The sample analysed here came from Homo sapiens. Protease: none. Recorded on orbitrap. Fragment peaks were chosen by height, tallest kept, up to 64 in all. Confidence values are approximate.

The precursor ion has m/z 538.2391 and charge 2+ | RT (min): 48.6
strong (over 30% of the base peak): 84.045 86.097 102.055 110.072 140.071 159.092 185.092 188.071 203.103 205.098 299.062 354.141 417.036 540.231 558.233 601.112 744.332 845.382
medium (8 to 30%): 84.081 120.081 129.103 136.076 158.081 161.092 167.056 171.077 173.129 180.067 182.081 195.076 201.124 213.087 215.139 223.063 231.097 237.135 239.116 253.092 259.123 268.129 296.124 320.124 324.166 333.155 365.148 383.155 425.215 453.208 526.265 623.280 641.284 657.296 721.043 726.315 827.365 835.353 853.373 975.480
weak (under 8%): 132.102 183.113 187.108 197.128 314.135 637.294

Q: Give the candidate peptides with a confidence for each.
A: {"ETTSVHTDW": "very high"}

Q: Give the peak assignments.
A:
110.072 → Imm-H
159.092 → Imm-W
558.233 → y4
205.098 → y1
744.332 → y6
354.141 → int(HTD)
203.103 → a2
84.045 → Imm-E-H2O
845.382 → y7
102.055 → a1
213.087 → b2-H2O
425.215 → int(TSVH)
853.373 → b8-H2O
324.166 → int(SVH)
657.296 → y5
453.208 → int(VHTD)
231.097 → b2
726.315 → y6-H2O
320.124 → y2
827.365 → y7-H2O
637.294 → b6-H2O
314.135 → b3-H2O

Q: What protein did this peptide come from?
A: SMC5-SMC6 complex localization factor protein 1 (SLF1, Q9BQI6), residues 998 to 1006.